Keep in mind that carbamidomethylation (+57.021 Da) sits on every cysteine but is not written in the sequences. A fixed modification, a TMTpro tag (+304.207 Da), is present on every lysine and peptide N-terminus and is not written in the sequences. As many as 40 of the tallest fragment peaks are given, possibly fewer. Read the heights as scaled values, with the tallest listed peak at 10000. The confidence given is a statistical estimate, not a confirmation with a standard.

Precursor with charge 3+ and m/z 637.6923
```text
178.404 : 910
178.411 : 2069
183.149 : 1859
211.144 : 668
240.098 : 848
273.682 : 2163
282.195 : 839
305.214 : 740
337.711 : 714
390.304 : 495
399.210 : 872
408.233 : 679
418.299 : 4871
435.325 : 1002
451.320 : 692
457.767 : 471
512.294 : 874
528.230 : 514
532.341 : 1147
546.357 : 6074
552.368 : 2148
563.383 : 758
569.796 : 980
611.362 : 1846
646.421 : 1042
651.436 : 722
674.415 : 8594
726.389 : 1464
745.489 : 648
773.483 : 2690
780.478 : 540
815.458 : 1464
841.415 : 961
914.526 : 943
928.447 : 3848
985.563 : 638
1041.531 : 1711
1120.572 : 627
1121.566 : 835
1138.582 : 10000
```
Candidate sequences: {"LQQVPLSDDVIHSR": "99%"}
Modified residues: only the fixed ones
Chemical formula: C77[13C]7H140N22[15N]2O26
Mass error: +0.2 ppm
Backbone bonds with an ion: 11 of 13
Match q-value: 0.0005
Precursor neutral mass: 1910.055 Da
Order taken from the database: H12-R14
Fragment ions:
  399.210 y3
  512.294 y4
  611.362 y5
  726.389 y6
  841.415 y7
  928.447 y8
  1041.531 y9
  1138.582 y10
  569.796 y10(2+)
  418.299 b1
  546.357 b2
  674.415 b3
  773.483 b4
  1120.572 y10-H2O
  1121.566 y10-NH3
  390.304 a1
  646.421 a3
  745.489 a4
  183.149 internal-PL-CO
  211.144 internal-PL
  528.230 internal-PLSDD
  305.214 cleaved tag

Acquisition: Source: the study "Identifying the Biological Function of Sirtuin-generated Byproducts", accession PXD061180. Species sampled: Homo sapiens. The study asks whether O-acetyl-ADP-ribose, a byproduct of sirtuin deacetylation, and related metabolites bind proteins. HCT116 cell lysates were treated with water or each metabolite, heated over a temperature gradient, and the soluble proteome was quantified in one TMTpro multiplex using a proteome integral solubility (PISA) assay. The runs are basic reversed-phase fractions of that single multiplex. Experimental condition: strain: HCT116; material: cell lysate; extract: soluble fraction after 48-58 °C heat gradient; multiplexed treatments: water control, O-acetyl-ADP-ribose, ADP-ribose, nicotinamide, NAD, AMP (1 mM each). The digestion used trypsin. Mass spectrometer Orbitrap Fusion Lumos, fragmentation HCD.